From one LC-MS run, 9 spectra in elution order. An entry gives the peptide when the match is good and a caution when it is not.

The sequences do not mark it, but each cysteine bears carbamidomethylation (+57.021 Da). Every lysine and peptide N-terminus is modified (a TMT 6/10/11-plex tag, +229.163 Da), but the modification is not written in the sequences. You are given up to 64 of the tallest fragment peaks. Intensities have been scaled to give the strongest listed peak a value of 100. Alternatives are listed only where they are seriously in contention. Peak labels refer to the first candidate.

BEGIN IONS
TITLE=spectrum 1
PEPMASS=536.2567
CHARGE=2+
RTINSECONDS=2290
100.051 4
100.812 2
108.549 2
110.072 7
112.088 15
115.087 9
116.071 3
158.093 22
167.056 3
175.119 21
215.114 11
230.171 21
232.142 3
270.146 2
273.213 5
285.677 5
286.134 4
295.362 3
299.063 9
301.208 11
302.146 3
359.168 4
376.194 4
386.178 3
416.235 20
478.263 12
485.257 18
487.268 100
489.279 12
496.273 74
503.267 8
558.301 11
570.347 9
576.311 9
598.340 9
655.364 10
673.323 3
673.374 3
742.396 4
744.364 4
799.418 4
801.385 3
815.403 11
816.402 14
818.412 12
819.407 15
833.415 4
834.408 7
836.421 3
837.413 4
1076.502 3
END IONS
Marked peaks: 112.088 = immonium R-NH3; 158.093 = y(1)-NH3; 175.119 = y(1); 215.114 = y(2)-NH3; 230.171 = intact tag; 232.142 = y(2); 273.213 = a(1); 301.208 = b(1); 302.146 = y(3)-NH3; 359.168 = y(4)-NH3; 376.194 = y(4); 416.235 = b(2); 485.257 = b(3)-H3PO4; 487.268 = parent-H3PO4 2+; 489.279 = y(5); 558.301 = y(6)-H3PO4; 598.340 = b(4)-H3PO4; 655.364 = b(5)-H3PO4; 673.323 = y(7)-H3PO4; 742.396 = b(6)-H3PO4; 799.418 = b(7)-H3PO4
Rank 1: ADS(+79.97)IGSGR (0.99)
Chemical formula: C37[13C]4H72N12[15N]O18P
Calculated monoisotopic mass: 1070.4960 Da
Protein match: Arf-GAP with GTPase, ANK repeat and PH domain-containing protein 1 (Agap1, Q8BXK8)
Position in protein: 337-344
Observed mass: 1070.499 Da
Stretches of unproven order: G5-S6

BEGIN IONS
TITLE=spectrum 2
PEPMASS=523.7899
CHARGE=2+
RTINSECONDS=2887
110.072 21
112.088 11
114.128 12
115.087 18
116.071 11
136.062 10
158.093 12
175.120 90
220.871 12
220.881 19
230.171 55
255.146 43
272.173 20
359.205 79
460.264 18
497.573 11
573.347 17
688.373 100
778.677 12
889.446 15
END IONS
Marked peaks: 112.088 = immonium R-NH3; 158.093 = y(1)-NH3; 175.120 = y(1); 230.171 = intact tag; 255.146 = y(2)-NH3; 272.173 = y(2); 359.205 = y(3); 460.264 = b(2); 573.347 = b(3); 688.373 = b(4)
Rank 1: TELDSPR (0.85)
Chemical formula: C41[13C]4H76N11[15N]O16
Calculated monoisotopic mass: 1045.5607 Da
Observed mass: 1045.565 Da
Stretches of unproven order: T1-E2

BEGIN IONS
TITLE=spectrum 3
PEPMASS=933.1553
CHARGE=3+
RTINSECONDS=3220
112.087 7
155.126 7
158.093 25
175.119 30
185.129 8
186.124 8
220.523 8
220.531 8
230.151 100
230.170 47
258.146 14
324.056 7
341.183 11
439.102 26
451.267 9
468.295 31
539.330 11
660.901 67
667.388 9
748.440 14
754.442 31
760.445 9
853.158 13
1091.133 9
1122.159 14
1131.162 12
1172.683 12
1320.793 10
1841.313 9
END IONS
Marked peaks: -
Rank 1: no peptide assigned
Observed mass: 2796.444 Da

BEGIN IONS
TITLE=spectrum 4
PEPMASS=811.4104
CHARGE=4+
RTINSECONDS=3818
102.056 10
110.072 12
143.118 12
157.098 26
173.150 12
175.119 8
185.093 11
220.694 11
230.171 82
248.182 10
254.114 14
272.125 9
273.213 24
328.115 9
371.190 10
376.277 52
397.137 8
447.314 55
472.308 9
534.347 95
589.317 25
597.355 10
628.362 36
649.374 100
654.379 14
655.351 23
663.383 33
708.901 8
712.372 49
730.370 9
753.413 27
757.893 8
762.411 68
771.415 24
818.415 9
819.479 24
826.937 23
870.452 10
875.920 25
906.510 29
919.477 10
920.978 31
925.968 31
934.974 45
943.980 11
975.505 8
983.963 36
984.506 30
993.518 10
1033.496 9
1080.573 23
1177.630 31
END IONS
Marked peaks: 102.056 = immonium E; 230.171 = intact tag; 376.277 = y(1); 447.314 = y(2); 589.317 = b(8) 2+; 597.355 = y(9) 2+; 730.370 = b(10) 2+; 753.413 = y(13) 2+; 984.506 = y(17)-H3PO4 2+; 1033.496 = y(17) 2+; 1177.630 = b(8)
Rank 1: SRLEM(+15.99)TTLTT(+79.97)PT(+79.97)TGPGPGPRPNQAK (0.25); or SRLEM(+15.99)TTLT(+79.97)T(+79.97)PTTGPGPGPRPNQAK (0.15); or SRLEM(+15.99)TTLTT(+79.97)PTT(+79.97)GPGPGPRPNQAK (0.10); or SRLEM(+15.99)TTLT(+79.97)TPT(+79.97)TGPGPGPRPNQAK (0.05)
Observed mass: 3241.612 Da

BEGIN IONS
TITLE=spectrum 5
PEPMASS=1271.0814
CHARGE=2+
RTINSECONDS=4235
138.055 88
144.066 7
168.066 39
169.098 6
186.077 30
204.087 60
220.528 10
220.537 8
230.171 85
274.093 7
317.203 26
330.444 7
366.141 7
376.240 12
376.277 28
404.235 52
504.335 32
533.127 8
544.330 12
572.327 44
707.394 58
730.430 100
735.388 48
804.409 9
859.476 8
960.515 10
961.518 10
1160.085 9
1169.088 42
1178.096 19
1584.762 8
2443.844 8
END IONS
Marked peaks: -
Rank 1: no reliable match
Observed mass: 2540.148 Da

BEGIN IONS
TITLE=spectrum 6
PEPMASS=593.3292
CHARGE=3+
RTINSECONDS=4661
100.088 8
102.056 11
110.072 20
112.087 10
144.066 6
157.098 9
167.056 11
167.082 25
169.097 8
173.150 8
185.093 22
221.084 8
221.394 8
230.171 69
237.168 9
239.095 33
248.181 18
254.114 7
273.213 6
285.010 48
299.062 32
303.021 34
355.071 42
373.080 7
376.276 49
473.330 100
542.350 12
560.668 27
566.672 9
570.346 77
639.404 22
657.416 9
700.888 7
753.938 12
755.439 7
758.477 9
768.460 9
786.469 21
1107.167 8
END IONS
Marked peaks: -
Rank 1: unidentified
Observed mass: 1776.966 Da

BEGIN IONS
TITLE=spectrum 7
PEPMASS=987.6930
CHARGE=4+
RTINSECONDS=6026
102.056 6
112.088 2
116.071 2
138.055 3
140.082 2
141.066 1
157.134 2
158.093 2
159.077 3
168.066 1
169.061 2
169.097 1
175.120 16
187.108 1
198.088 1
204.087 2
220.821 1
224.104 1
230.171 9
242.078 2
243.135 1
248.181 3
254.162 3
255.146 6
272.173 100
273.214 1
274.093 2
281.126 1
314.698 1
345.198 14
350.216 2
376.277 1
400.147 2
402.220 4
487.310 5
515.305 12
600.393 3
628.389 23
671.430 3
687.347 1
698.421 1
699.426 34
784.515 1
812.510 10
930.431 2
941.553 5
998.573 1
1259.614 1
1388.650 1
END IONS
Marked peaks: -
Rank 1: unassigned
Observed mass: 3946.743 Da

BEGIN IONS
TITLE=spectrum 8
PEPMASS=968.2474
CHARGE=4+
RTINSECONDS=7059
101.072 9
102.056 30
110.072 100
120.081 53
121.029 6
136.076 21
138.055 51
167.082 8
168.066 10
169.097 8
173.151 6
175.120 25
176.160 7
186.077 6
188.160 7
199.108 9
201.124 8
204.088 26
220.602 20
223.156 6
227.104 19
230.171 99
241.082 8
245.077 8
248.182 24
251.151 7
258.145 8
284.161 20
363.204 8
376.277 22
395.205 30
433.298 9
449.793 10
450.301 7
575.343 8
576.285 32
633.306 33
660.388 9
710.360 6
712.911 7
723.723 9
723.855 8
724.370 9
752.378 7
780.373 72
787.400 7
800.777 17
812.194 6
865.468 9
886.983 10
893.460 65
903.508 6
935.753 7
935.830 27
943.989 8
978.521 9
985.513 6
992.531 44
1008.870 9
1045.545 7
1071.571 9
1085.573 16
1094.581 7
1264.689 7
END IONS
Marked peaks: 102.056 = immonium E; 110.072 = immonium H; 120.081 = immonium F; 201.124 = y(2)-H3PO4; 230.171 = intact tag; 576.285 = b(4); 633.306 = b(5); 752.378 = a(6); 780.373 = b(6); 865.468 = a(7); 886.983 = b(13) 2+; 893.460 = b(7); 992.531 = b(8); 1071.571 = b(9)-H2O
Rank 1: GSSDGFIVPPNKDGAS(+79.97)PEGTSKGPAHLVTS(+79.97)L (0.45); or GSSDGFIVPPNKDGAS(+79.97)PEGTS(+79.97)KGPAHLVTSL (0.10); or GSSDGFIVPPNKDGAS(+79.97)PEGTSKGPAHLVT(+79.97)SL (0.10); or GSSDGFIVPPNKDGASPEGTS(+79.97)KGPAHLVTS(+79.97)L (0.05)
Observed mass: 3868.960 Da

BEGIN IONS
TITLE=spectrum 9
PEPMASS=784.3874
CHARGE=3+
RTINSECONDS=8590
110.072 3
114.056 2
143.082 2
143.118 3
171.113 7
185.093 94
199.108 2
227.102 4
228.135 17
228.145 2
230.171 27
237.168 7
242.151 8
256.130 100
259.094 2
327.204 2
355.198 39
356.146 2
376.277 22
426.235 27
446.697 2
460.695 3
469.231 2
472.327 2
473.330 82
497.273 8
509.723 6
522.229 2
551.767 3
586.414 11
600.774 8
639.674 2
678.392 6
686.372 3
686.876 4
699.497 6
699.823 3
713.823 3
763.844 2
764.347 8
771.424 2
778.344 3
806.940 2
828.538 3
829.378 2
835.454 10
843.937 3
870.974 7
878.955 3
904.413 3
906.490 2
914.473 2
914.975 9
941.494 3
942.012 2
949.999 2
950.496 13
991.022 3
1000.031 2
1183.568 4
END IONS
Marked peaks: -
Rank 1: unassigned
Observed mass: 2350.140 Da

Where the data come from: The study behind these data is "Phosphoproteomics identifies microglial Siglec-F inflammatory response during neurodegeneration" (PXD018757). Organism of origin: Mus musculus. Recorded for this sample: method: TMT labelled, phosphopeptide enrichment, LC-MS/MS. Proteins were cut into peptides with trypsin. Method used for fragmentation: HCD.